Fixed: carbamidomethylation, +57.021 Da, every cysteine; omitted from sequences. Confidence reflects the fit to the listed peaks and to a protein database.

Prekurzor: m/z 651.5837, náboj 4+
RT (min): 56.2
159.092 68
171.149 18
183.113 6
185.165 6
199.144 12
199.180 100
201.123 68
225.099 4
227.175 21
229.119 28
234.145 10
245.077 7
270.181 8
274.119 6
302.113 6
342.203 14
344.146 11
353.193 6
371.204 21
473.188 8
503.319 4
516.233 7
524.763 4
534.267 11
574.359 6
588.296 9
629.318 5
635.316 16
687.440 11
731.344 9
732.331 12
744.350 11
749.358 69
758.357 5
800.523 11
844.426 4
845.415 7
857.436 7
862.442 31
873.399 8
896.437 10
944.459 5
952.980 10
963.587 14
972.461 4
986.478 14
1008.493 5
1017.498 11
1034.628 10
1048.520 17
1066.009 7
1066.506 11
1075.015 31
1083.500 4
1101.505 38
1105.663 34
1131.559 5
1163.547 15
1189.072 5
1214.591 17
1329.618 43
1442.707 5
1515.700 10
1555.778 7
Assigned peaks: 234.145 [y2], 371.204 [y3], 534.267 [y4], 635.316 [y5], 749.358 [y6], 862.442 [y7], 1048.520 [y8], 524.763 [y8++], 1163.547 [y9], 896.437 [y14++], 952.980 [y15++], 1017.498 [y16++], 1075.015 [y17++], 1131.559 [y18++], 1189.072 [y19++], 227.175 [b2], 342.203 [b3], 1555.778 [b13], 353.193 [y3-H2O], 731.344 [y6-H2O], 732.331 [y6-NH3], 844.426 [y7-H2O], 845.415 [y7-NH3], 944.459 [y15-NH3++], 1008.493 [y16-H2O++], 1066.009 [y17-H2O++], 1066.506 [y17-NH3++], 199.180 [a2], 201.123 [internal ID-CO], 225.099 [internal HS], 229.119 [internal ID], 245.077 [internal DE], 274.119 [internal DW-CO], 302.113 [internal DW], 344.146 [internal DLD], 473.188 [internal DLDE], 159.092 [imm. W]
Match: LIDLDELTREEIDWLNTYHSK
Probability correct: 0.99
Monoisotopic mass: 2602.2915 Da
Matched intensity: 67%
Bonds covered: 14 of 20
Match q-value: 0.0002
Source protein: Aminopeptidase P1 (APP1, F4JQH3)
Location: 597-617
Likely also present: VVAAYLLAVLSGK [z=2] - 199.144 [b2], 270.181 [b3], 503.319 [y5], 574.359 [y6], 687.440 [y7], 800.523 [y8], 963.587 [y9], 1034.628 [y10], 1105.663 [y11]

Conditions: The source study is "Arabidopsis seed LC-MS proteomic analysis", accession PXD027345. The sample is from Arabidopsis thaliana. The study follows total protein levels in Arabidopsis seeds at five physiological stages of germination: dry seed and 6, 26, 48 and 72 hours after imbibition, each in three biological replicates. The proteome was compared with total and polysome-associated mRNA from the same extracts to test whether changes in polysome association precede changes in protein abundance. The sample: strain: Columbia-0; material: germinating seeds; genotype: wild type; extract: total protein, chloroform/methanol precipitation, tryptic digest. Proteins were proteolysed with trypsin. Fragment spectra were generated by HCD and measured on Q Exactive HF.